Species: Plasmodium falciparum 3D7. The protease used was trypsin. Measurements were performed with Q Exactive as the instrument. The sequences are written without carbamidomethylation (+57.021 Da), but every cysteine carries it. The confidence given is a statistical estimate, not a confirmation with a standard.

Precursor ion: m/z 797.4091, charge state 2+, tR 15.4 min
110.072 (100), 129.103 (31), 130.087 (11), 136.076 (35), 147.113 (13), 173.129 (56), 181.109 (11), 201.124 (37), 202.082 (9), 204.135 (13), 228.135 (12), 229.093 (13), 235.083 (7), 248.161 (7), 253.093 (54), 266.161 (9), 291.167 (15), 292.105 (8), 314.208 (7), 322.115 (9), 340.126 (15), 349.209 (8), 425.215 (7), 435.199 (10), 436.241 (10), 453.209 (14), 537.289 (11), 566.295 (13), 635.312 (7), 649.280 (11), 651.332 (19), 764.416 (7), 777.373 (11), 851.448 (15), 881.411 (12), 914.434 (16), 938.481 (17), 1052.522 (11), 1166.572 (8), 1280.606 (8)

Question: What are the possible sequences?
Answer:
- SILNNNSSINTSTTK: 99%

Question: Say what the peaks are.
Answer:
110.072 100 n/a
129.103 31 y1-18
130.087 11 y1-17
136.076 35 n/a
147.113 13 y1
173.129 56 a2
181.109 11 n/a
201.124 37 b2
202.082 9 n/a
204.135 13 n/a
228.135 12 n/a
229.093 13 n/a
235.083 7 n/a
248.161 7 y2
253.093 54 n/a
266.161 9 n/a
291.167 15 n/a
292.105 8 n/a
314.208 7 b3
322.115 9 n/a
340.126 15 n/a
349.209 8 y3
425.215 7 n/a
435.199 10 n/a
436.241 10 y4
453.209 14 n/a
537.289 11 y5
566.295 13 n/a
635.312 7 n/a
649.280 11 n/a
651.332 19 y6
764.416 7 y7
777.373 11 n/a
851.448 15 y8
881.411 12 n/a
914.434 16 n/a
938.481 17 y9
1052.522 11 y10
1166.572 8 y11
1280.606 8 y12
Probable co-eluting peptide: HDSILSNNYELSVHKDNESGK, charge 3, m/z 796.05; its peaks: y2 204.135, b2 253.093, y3 291.167, b3 340.126, b4 453.209, b5 566.295, y6 649.280, y7 777.373, b8 881.411, y8 914.434